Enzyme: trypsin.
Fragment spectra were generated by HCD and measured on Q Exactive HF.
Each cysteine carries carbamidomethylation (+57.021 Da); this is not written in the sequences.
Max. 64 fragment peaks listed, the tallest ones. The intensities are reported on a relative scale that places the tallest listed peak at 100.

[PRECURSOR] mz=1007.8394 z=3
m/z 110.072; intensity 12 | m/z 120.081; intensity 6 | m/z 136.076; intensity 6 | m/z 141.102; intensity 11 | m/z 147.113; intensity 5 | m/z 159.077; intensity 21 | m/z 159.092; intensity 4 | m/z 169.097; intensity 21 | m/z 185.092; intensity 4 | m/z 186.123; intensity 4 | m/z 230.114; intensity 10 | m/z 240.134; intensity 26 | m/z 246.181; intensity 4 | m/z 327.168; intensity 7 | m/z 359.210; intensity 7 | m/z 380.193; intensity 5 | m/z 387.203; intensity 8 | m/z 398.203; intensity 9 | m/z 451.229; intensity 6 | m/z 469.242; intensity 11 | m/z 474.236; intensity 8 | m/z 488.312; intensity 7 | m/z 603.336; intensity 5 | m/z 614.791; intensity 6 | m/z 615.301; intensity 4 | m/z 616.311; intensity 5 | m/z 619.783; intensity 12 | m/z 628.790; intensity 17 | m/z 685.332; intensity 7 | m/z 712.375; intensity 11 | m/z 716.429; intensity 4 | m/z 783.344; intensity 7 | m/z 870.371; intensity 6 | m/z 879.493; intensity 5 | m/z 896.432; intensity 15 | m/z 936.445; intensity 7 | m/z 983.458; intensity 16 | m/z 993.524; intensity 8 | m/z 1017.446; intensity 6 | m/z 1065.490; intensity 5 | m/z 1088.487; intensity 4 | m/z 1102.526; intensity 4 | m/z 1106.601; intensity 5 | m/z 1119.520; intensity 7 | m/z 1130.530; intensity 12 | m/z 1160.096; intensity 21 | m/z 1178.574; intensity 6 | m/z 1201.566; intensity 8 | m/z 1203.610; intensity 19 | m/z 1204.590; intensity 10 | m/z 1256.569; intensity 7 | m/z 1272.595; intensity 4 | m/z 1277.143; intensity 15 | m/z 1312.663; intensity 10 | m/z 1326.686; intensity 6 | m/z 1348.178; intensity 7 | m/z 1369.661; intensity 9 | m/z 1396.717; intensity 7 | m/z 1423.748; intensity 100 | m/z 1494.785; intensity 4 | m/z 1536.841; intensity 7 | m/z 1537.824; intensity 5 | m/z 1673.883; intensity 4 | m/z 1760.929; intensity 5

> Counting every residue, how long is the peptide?
Peptide length = 28 residues.

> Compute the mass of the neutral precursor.
That works out to 3020.496 Da: (m/z − 1.00728) × 3.

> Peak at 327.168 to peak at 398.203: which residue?
Between the peaks lies a gap of 71.035, matching alanine (A), for which the residue mass is 71.037.

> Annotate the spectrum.
110.07  imm. H
120.08  imm. F
136.08  imm. Y
141.10  internal AP-CO
147.11  y1
159.08  b2
169.10  internal AP
185.09  internal SP
230.11  b3
240.13  internal APA
246.18  y2
327.17  b4
380.19  b5-H2O
387.20  internal PAAF
398.20  b5
451.23  b6-H2O
469.24  b6
474.24  internal PAAFS
488.31  y4
603.34  y5
616.31  b7
685.33  b8-H2O
712.38  y12^2
716.43  y6
879.49  y7
993.52  y8
1106.60  y9
1160.10  y20^2
1201.57  b23-NH3^2
1203.61  y21^2
1277.14  y22^2
1312.66  y23^2
1326.69  y11
1348.18  y24^2
1396.72  y25^2
1423.75  y12
1536.84  y13
1673.88  y14
1760.93  y15

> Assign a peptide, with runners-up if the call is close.
TGAPAAFSPTCTVSHIPGYINYLDELVK (prob. 99%)

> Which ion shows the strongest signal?
m/z 1423.748: y12, the last 12 residues (PGYINYLDELVK), charge 1+.

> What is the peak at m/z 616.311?
It is b7 at m/z 616.311: the first 7 residues (TGAPAAF), charge 1+.

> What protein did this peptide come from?
Peroxiredoxin AHP1 (AHP1, P38013), residues 52 to 79.

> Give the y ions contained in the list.
y1, y2, y4, y5, y6, y7, y8, y9, y11, y12, y13, y14, y15, y20, y21, y22, y23, y24 and y25.